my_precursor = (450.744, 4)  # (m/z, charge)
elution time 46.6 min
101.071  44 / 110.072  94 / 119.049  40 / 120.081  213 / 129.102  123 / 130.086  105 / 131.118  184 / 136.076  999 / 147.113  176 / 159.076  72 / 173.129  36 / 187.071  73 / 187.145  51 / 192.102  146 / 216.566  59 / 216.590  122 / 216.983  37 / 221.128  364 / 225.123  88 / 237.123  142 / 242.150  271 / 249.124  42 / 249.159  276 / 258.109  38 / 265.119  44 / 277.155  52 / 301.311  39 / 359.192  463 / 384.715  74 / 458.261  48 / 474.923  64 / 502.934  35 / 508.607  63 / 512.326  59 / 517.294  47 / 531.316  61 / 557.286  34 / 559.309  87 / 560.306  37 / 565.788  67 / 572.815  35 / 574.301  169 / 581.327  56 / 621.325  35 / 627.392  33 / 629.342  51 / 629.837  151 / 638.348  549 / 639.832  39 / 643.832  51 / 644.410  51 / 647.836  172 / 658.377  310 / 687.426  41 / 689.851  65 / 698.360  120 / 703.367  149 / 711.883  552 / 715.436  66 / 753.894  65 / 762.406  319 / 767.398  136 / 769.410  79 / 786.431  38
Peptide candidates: {"IYTFNQSRYPRINK": "99%"}
Modified residues: none
Elemental formula: C82H126N24O22
Bonds covered: 7 of 13
Protein: UTP--glucose-1-phosphate uridylyltransferase (Ugp2, Q91ZJ5)
Protein positions: 185-198
Taxon: Mus musculus
Neutral mass: 1798.947 Da
Stretches of unproven order: I1-Y2, S7-Y9, P10-N13
Peak labels:
101.071  44 [imm Q] / 110.072  94 [?] / 119.049  40 [?] / 120.081  213 [imm F] / 129.102  123 [y(1)-H2O] / 130.086  105 [y(1)-NH3] / 131.118  184 [?] / 136.076  999 [imm Y] / 147.113  176 [y(1)] / 159.076  72 [?] / 173.129  36 [?] / 187.071  73 [?] / 187.145  51 [?] / 192.102  146 [?] / 216.566  59 [?] / 216.590  122 [?] / 216.983  37 [?] / 221.128  364 [int(TF-CO)] / 225.123  88 [?] / 237.123  142 [int(YT-CO)] / 242.150  271 [?] / 249.124  42 [int(TF)] / 249.159  276 [a(2)] / 258.109  38 [?] / 265.119  44 [int(YT)] / 277.155  52 [b(2)] / 301.311  39 [?] / 359.192  463 [?] / 384.715  74 [?] / 458.261  48 [?] / 474.923  64 [y(11)^3+] / 502.934  35 [?] / 508.607  63 [y(12)^3+] / 512.326  59 [y(4)-H2O] / 517.294  47 [y(8)^2+] / 531.316  61 [?] / 557.286  34 [?] / 559.309  87 [?] / 560.306  37 [?] / 565.788  67 [?] / 572.815  35 [y(9)-NH3^2+] / 574.301  169 [?] / 581.327  56 [y(9)^2+] / 621.325  35 [?] / 627.392  33 [y(5)] / 629.342  51 [y(10)-H2O^2+] / 629.837  151 [y(10)-NH3^2+] / 638.348  549 [y(10)^2+] / 639.832  39 [?] / 643.832  51 [?] / 644.410  51 [?] / 647.836  172 [?] / 658.377  310 [?] / 687.426  41 [?] / 689.851  65 [?] / 698.360  120 [?] / 703.367  149 [y(11)-NH3^2+] / 711.883  552 [y(11)^2+] / 715.436  66 [?] / 753.894  65 [y(12)-NH3^2+] / 762.406  319 [y(12)^2+] / 767.398  136 [?] / 769.410  79 [?] / 786.431  38 [?]

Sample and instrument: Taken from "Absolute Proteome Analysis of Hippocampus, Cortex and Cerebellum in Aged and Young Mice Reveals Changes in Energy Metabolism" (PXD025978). Sample organism: Mus musculus. The sample: strain: C57BL/10J; extract: SDS lysate, MED FASP LysC and trypsin digest. The proteins had been digested by trypsin. The peptide ions were fragmented by HCD; the mass spectrometer was Q Exactive HF.